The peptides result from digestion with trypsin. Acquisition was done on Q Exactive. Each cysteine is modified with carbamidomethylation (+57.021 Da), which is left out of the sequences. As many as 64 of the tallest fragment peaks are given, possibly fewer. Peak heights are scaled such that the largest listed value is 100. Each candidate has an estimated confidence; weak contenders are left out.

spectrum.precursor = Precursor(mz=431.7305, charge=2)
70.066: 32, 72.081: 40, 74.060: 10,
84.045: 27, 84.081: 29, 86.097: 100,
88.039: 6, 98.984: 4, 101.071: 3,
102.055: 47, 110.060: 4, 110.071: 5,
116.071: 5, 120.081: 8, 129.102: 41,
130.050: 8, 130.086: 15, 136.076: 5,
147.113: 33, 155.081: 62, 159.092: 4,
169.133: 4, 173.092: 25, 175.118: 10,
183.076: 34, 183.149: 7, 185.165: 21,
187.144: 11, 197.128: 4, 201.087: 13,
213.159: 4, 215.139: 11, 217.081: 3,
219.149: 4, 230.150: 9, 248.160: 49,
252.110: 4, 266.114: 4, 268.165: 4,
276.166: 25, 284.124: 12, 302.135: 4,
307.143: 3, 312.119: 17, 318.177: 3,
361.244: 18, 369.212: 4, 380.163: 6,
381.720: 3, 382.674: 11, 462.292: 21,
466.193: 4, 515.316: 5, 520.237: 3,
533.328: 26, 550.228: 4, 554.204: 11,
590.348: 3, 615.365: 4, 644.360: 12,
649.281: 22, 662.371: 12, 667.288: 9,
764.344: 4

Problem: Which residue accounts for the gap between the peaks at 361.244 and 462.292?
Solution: The gap amounts to 101.048; the matching residue is threonine (T) at residue mass 101.048.

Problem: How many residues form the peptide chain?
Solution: Its length is 8 residues.

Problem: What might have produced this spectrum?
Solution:
1. EAEATLTK [0.99]

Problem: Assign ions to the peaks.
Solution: {"T immonium": 74.060, "E-H2O immonium": 84.045, "K-NH3 immonium": 84.081, "L/I immonium": 86.097, "a1": 102.055, "y1-H2O": 129.102, "y1-NH3": 130.086, "y1": 147.113, "a2": 173.092, "b2-H2O": 183.076, "int TL-CO": 187.144, "int TL-H2O": 197.128, "b2": 201.087, "int TL": 215.139, "y2-H2O": 230.150, "y2": 248.160, "a3": 302.135, "b3-H2O": 312.119, "y3": 361.244, "y4": 462.292, "y5-H2O": 515.316, "y5": 533.328, "y6-H2O": 644.360, "y6": 662.371}

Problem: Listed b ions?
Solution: b2.